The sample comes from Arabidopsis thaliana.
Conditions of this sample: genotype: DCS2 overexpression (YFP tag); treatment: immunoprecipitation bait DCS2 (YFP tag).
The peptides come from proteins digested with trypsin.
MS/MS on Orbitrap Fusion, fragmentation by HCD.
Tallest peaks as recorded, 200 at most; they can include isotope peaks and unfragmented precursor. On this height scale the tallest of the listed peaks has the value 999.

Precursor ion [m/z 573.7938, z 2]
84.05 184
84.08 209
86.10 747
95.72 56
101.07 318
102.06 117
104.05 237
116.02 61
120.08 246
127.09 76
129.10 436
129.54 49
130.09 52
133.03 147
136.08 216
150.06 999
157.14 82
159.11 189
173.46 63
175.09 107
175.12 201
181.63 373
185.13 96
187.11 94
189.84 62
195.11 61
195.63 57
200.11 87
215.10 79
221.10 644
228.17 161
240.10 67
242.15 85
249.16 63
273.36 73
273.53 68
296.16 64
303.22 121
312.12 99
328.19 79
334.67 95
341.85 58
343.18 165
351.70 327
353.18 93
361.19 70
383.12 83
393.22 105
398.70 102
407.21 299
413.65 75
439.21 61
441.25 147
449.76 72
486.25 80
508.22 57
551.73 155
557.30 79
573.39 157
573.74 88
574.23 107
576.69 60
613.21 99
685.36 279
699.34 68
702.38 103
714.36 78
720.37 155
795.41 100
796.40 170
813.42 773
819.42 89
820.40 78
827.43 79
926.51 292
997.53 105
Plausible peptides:
1. VKEEAQQLAM | firm, 99%
Modified residues: none
Calculated monoisotopic mass: 1145.5751 Da
Mass error: -1.8 ppm
Backbone bonds with an ion: 6 of 9
Cleavage: one end was not made by the enzyme
Annotation:
ion	m/z
y1	150.06
b7	813.42
imm L/I	86.10
y2	221.10
imm Q	101.07
b7^2	407.21
b8	926.51
b6	685.36
imm M	104.05
imm K-NH3	84.08
imm E-H2O	84.05
b7-NH3	796.40
b6^2	343.18
b2	228.17
imm E	102.06
b9	997.53
b7-NH3^2	398.70
b7-H2O	795.41
internal LA	185.13
b6-NH3^2	334.67
internal AQ	200.11
internal QL	242.15
internal LA-CO	157.14
b5	557.30